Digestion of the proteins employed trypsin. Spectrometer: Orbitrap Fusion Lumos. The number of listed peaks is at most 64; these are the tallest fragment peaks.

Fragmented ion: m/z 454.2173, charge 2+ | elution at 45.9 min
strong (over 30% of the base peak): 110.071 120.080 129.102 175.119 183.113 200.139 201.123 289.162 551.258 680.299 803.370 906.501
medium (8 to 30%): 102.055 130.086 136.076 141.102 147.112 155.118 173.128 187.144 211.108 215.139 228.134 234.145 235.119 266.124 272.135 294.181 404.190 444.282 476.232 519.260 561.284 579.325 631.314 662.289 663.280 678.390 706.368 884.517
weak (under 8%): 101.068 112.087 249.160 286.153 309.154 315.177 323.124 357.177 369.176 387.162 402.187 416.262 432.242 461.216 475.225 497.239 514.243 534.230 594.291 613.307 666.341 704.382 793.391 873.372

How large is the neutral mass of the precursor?
First m/z − 1.00728, then × 2: 906.420 Da.

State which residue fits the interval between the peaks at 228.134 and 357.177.
The gap is 129.043, which matches glutamate (E), residue mass 129.043.

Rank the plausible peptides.
- NLEFDNR, very high

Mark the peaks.
| m/z | ion |
|---|---|
| 102.055 | Imm-E |
| 112.087 | Imm-R-NH3 |
| 120.080 | Imm-F |
| 175.119 | y1 |
| 200.139 | a2 |
| 211.108 | b2-NH3 |
| 228.134 | b2 |
| 272.135 | y2-NH3 |
| 289.162 | y2 |
| 357.177 | b3 |
| 387.162 | y3-NH3 |
| 404.190 | y3 |
| 534.230 | y4-NH3 |
| 551.258 | y4 |
| 662.289 | y5-H2O |
| 663.280 | y5-NH3 |
| 680.299 | y5 |
| 793.391 | y6 |

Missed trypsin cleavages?
No site was missed.